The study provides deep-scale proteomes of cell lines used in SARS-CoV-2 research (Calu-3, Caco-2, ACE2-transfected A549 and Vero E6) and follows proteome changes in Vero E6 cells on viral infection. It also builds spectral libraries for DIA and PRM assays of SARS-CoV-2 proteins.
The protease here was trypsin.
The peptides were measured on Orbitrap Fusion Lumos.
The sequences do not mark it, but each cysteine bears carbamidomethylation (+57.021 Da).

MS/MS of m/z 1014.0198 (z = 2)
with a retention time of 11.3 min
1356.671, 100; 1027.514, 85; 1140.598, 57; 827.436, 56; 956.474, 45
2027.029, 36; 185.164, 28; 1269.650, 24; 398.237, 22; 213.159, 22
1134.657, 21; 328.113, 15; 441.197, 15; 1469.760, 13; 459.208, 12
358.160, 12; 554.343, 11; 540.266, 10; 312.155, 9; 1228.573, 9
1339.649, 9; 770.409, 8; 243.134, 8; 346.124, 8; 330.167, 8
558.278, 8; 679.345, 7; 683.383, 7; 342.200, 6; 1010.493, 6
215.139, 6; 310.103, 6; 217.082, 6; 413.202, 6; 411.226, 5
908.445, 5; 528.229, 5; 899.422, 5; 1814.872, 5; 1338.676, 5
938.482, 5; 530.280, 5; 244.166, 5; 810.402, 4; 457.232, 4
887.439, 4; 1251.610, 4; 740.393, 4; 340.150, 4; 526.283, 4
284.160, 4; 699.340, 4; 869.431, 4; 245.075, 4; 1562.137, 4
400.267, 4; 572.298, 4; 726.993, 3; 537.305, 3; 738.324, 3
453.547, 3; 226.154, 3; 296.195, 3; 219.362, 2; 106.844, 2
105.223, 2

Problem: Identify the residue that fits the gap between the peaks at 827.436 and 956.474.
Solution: The gap equals 129.038 and corresponds to glutamate (E), which has a residue mass of 129.043.

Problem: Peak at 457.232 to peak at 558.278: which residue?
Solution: They sit 101.046 apart, and that matches threonine (T) (residue mass 101.048).

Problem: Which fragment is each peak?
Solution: 185.164 [a2+], 213.159 [b2+], 215.139 [TL internal], 217.082 [DT internal], 226.154 [y2-H2O+], 243.134 [LE internal], 244.166 [y2+], 245.075 [ED internal], 284.160 [y3-NH3+], 312.155 [DTL-H2O internal], 328.113 [EDT-H2O internal], 330.167 [DTL internal], 340.150 [LED-H2O internal], 342.200 [b3+], 346.124 [EDT internal], 358.160 [LED internal], 398.237 [y4+], 457.232 [b4+], 459.208 [LEDT internal], 530.280 [a5+], 537.305 [y5-NH3+], 540.266 [b5-H2O+], 554.343 [y5+], 558.278 [b5+], 683.383 [y6+], 740.393 [b7-H2O+], 770.409 [y7+], 810.402 [y8-NH3+], 827.436 [y8+], 869.431 [b8-H2O+], 887.439 [b8+], 899.422 [y17-NH3++], 956.474 [y9+], 1010.493 [y10-NH3+], 1027.514 [y10+], 1140.598 [y11+], 1269.650 [y12+], 1338.676 [y13-H2O+], 1339.649 [y13-NH3+], 1356.671 [y13+], 1469.760 [y14+], 1814.872 [y17+], 2027.029 [precursor+]

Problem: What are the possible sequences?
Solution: VLEDTLSELAEGSERPGPK
How sure: 99%

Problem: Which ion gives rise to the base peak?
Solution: The signal at m/z 1356.671 is annotated y13+: the last 13 residues (SELAEGSERPGPK), charge 1+.

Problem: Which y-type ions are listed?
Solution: y2, y4, y5, y6, y7, y8, y9, y10, y11, y12, y13, y14 and y17.

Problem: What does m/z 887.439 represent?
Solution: The peak at m/z 887.439 is the ion b8+, which here means the first 8 residues (VLEDTLSE), charge 1+.

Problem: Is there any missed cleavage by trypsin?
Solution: None were missed.